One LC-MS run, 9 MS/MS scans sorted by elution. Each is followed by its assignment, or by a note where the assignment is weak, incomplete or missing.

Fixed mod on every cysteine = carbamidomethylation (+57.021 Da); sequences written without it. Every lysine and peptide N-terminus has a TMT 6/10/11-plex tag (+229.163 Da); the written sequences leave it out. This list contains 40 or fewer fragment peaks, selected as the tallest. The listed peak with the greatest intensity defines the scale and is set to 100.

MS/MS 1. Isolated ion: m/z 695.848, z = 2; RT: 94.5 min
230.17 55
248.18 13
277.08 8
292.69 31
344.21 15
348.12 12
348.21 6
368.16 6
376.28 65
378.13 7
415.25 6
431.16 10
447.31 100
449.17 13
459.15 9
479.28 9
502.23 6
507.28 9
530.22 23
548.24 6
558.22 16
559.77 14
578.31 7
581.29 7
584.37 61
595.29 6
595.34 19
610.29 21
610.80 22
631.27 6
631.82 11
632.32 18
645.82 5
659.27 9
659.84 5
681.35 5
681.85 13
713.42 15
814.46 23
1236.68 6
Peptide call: unidentified

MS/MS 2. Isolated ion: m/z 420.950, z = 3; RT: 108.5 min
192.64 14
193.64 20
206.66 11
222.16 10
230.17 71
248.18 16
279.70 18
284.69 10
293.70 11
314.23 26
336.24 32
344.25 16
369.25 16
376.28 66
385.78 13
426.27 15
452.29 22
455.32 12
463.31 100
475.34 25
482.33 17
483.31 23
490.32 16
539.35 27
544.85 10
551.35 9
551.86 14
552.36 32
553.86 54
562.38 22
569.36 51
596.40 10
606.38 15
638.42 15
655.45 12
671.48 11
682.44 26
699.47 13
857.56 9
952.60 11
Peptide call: RLLSVSK
Confidence in the match: more likely than not
Alternative assignments: none close
Fragment ions:
193.64 → b1++
230.17 → cleaved tag
376.28 → y1
463.31 → y2
482.33 → b2-NH3
562.38 → y3
671.48 → a4
682.44 → b4-NH3
699.47 → b4
857.56 → y6-H2O

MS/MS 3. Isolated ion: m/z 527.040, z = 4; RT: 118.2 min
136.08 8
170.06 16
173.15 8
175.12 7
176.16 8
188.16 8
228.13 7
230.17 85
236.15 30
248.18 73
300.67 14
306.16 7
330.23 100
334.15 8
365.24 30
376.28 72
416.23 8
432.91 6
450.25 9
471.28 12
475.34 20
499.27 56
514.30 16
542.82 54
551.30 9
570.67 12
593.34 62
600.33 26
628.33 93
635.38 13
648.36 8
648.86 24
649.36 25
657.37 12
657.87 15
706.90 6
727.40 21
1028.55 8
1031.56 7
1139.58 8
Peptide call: unidentified

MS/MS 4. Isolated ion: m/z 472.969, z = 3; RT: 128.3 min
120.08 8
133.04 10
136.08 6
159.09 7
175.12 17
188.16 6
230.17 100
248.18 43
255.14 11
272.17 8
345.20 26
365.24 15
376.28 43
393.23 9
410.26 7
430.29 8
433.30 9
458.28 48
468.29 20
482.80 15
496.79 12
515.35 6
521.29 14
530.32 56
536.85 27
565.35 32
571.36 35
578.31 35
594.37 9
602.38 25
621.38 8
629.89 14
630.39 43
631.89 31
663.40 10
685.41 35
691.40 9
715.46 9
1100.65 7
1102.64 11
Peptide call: DLLNLSRK
Confidence in the match: more likely than not
Alternative assignments: none close
Fragment ions:
230.17 → cleaved tag
345.20 → b1
376.28 → y1
430.29 → a2
458.28 → b2
515.35 → y2-NH3
536.85 → y7++
571.36 → b3
602.38 → y3-NH3
685.41 → b4
715.46 → y4-NH3

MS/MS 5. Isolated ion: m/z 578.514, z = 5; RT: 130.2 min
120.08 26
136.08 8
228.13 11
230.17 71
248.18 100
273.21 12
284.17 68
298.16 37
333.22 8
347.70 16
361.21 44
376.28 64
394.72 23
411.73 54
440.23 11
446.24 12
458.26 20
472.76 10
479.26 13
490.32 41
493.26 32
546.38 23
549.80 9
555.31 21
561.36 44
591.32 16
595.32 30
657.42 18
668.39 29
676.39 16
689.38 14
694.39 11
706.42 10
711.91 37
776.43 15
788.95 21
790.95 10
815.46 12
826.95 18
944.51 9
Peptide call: not identified

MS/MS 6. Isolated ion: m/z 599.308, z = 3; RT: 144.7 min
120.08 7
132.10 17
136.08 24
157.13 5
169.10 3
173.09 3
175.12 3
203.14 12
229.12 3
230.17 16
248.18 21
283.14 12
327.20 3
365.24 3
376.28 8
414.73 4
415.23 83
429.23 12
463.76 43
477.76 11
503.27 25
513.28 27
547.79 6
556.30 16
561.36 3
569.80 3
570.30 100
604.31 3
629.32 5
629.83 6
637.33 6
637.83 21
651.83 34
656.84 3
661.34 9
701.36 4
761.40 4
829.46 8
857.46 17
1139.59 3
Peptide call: no peptide assigned

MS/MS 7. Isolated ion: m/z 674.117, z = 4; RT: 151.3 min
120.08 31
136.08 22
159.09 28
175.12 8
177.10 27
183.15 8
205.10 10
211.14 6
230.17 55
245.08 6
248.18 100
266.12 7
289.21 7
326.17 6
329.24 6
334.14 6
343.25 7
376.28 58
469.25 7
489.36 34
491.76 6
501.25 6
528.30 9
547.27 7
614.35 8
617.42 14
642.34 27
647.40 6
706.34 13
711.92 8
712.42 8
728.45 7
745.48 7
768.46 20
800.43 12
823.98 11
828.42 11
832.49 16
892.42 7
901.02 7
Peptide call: unassigned

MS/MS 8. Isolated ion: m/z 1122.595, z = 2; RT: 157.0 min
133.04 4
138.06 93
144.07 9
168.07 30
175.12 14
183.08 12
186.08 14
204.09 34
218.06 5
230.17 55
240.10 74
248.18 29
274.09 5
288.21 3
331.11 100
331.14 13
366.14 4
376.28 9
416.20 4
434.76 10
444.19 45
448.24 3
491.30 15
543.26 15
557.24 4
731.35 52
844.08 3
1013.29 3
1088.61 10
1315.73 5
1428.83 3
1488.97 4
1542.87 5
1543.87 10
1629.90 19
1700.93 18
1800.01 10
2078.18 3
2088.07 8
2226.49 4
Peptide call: unknown

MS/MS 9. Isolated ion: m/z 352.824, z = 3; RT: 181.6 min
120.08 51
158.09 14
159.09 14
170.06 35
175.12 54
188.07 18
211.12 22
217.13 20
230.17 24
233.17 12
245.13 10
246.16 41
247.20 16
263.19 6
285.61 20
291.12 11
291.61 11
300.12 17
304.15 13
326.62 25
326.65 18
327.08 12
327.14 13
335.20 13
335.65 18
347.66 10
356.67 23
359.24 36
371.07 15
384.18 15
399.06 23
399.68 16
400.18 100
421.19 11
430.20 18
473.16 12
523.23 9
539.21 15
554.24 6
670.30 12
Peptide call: no reliable match

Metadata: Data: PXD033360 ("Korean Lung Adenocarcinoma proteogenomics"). The sample material stems from Homo sapiens. The sample: material: lung tissue; clinical group: never-smoker lung adenocarcinoma without EGFR or ALK alteration; extract: tryptic peptides, high-pH reversed-phase fraction, global proteome; fraction: 1. Digested with trypsin. Instrument = Q Exactive; fragmentation = HCD.